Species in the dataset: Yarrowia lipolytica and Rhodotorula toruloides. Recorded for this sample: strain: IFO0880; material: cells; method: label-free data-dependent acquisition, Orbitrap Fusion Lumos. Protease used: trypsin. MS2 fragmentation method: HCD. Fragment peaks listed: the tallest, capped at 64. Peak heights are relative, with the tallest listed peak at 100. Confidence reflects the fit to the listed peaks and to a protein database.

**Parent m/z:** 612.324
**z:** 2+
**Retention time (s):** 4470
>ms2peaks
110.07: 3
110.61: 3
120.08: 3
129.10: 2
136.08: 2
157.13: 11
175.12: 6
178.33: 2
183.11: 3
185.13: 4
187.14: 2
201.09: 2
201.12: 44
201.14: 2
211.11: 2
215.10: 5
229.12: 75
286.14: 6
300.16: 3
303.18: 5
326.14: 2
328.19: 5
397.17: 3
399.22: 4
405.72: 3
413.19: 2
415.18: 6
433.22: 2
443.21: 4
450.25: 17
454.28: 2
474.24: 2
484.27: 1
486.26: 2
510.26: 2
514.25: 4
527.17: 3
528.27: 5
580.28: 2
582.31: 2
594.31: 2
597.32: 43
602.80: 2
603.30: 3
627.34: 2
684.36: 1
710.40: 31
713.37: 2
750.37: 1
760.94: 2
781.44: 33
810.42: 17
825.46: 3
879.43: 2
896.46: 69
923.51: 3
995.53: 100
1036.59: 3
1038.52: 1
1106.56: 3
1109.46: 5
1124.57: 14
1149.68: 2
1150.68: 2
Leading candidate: VEVDALFFQR
Posterior probability: 50%
Could also be: VEVDAIFFQR, 50%
The sequence fits with Ile and with Leu.
Neutral mass: 1222.633 Da
Peak assignments (best match):
immonium F	120.08
internal-AL-CO	157.13
y1	175.12
internal-AL	185.13
a2	201.12
b2-H2O	211.11
internal-VD	215.10
b2	229.12
internal-VDA	286.14
internal-DAL	300.16
y2	303.18
b3	328.19
internal-VDAL	399.22
internal-EVDA	415.18
y3-NH3	433.22
b4	443.21
y3	450.25
a5	486.26
b5	514.25
y4-NH3	580.28
y4	597.32
b6	627.34
y5	710.40
y6	781.44
y7	896.46
y8	995.53
y9-H2O	1106.56
y9	1124.57